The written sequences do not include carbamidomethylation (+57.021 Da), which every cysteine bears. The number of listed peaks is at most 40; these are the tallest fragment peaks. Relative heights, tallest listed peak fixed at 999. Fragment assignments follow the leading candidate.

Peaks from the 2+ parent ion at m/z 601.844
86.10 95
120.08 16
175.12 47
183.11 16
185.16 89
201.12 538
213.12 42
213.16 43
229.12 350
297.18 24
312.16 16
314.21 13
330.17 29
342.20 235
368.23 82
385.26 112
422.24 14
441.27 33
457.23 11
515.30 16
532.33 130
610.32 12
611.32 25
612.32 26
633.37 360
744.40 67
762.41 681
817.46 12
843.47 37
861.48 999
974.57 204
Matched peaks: 86.10 [immonium L/I] | 120.08 [immonium F] | 175.12 [y1+] | 185.16 [int IV-CO] | 201.12 [a2+] | 213.16 [int IV] | 229.12 [b2+] | 312.16 [int VET-H2O] | 314.21 [a3+] | 330.17 [int VET] | 342.20 [b3+] | 368.23 [y3-NH3+] | 385.26 [y3+] | 422.24 [y7-H2O++] | 441.27 [b4+] | 515.30 [y4-NH3+] | 532.33 [y4+] | 633.37 [y5+] | 744.40 [y6-H2O+] | 762.41 [y6+] | 843.47 [y7-H2O+] | 861.48 [y7+] | 974.57 [y8+]
Best candidate: DLIVETFPLR
Confidence in the match: 0.99
Elemental formula: C56H91N13O16
Monoisotopic mass: 1201.6707 Da
Share of listed intensity explained: 96%
Cleavages seen: 7 of 9
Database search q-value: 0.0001
Residues the ladder does not order: D1-L2, P8-L9

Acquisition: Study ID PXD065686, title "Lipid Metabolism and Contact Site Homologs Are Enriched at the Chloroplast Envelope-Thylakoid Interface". Taxonomy: Lathyrus oleraceus. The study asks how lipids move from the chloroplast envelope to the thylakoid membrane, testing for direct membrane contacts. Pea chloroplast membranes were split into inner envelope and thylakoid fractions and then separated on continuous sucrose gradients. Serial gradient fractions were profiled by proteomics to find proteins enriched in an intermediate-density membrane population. Recorded for this sample: material: chloroplast membrane fraction; extract: sucrose gradient membrane fraction, in-gel tryptic digest. Protease for the digest: trypsin. The measurements were made on Orbitrap Eclipse.